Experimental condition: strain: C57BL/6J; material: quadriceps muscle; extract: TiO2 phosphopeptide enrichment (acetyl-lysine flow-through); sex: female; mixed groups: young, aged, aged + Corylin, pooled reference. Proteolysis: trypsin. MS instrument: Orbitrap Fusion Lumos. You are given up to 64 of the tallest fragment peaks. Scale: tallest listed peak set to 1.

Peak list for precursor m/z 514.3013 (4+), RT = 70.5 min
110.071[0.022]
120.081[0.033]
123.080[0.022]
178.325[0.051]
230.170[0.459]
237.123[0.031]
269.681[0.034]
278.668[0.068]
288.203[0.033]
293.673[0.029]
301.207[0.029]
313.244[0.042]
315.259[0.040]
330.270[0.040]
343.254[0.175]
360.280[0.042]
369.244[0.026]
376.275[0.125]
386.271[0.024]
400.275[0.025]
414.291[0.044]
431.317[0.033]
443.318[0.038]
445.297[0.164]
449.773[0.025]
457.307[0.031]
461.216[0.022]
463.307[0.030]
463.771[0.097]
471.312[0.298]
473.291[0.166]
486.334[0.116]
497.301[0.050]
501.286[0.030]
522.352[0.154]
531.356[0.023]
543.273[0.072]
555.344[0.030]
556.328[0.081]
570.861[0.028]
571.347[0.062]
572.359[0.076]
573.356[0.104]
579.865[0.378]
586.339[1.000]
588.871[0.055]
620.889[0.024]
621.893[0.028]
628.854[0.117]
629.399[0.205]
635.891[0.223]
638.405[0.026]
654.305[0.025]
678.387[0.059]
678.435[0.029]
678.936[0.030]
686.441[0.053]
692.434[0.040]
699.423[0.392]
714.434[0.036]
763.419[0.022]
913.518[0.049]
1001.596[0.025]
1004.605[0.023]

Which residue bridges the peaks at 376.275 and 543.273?
The interval measures 166.998 and matches serine (S) with phosphorylation, residue mass 166.998.

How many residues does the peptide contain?
Residues: 11.

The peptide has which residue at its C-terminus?
It is lysine (K).

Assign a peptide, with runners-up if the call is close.
- [TMT6plex]-LQDLVDK[TMT6plex]LQS[Phospho]K[TMT6plex], 99%

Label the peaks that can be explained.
[(586.339, "b3"), (230.170, "whole tag"), (699.423, "b4"), (579.865, "y6-H3PO4 2+"), (471.312, "b2"), (635.891, "b7 2+"), (629.399, "y7-H3PO4 2+"), (343.254, "b1"), (473.291, "internal-DK[TMT6plex]"), (445.297, "y2-H3PO4"), (522.352, "y5-H3PO4 2+"), (376.275, "y1"), (628.854, "y6 2+"), (573.356, "y3-H3PO4"), (572.359, "internal-VDK[TMT6plex]"), (543.273, "y2"), (678.387, "y7 2+"), (686.441, "y4-H3PO4"), (913.518, "b6"), (692.434, "b8 2+"), (315.259, "a1"), (443.318, "a2"), (714.434, "internal-DK[TMT6plex]LQ"), (654.305, "y3-NH3")]

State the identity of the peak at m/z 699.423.
m/z 699.423 is labelled b4, which refers to the first 4 residues (LQDL), charge 1+.